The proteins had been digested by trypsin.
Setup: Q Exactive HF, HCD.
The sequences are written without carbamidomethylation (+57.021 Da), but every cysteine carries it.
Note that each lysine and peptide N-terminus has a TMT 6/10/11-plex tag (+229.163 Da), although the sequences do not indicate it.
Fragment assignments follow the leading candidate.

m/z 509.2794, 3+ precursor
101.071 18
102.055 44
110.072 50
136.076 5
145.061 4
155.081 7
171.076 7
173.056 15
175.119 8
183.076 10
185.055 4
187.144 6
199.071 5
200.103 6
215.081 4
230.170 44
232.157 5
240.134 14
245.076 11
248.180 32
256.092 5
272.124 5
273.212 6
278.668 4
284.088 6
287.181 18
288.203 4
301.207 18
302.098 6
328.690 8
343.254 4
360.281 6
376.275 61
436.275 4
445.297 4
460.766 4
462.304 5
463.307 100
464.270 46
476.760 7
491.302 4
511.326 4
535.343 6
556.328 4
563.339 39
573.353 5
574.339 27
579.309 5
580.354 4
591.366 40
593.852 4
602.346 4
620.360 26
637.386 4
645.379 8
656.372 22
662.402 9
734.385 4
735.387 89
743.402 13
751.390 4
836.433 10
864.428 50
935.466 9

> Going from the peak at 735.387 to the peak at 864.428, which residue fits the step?
The difference is 129.041, which corresponds to glutamate (E), residue mass 129.043.

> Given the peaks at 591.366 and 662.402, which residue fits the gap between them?
The peaks are 71.036 apart, matching alanine (A) with residue mass 71.037.

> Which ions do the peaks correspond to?
376.275 y1 +K | 463.307 y2 +S | 232.157 y2++ | 591.366 y3 +Q | 662.402 y4 +A | 301.207 b1 +A | 464.270 b2 +Y | 563.339 b3 +V | 620.360 b4 +G | 735.387 b5 +D | 864.428 b6 +E | 935.466 b7 +A | 445.297 y2-H2O | 573.353 y3-H2O | 574.339 y3-NH3 | 287.181 y3-H2O++ | 645.379 y4-NH3 | 602.346 b4-H2O | 273.212 a1 | 436.275 a2 | 535.343 a3 | 836.433 a6 | 145.061 internal GD-CO | 173.056 internal GD | 200.103 internal AQ | 245.076 internal DE | 272.124 internal VGD | 284.088 internal GDE-H2O | 302.098 internal GDE | 101.071 immonium Q | 102.055 immonium E | 136.076 immonium Y | 230.170 whole tag

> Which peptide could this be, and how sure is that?
1. AYVGDEAQSK [0.99]

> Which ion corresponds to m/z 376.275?
The ion y1 gives the peak at m/z 376.275; it corresponds to the last residue (K), charge 1+.

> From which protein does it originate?
Skeletal muscle actin 1 (ActSK1, A0A0B5J9E4), residues 53 to 62.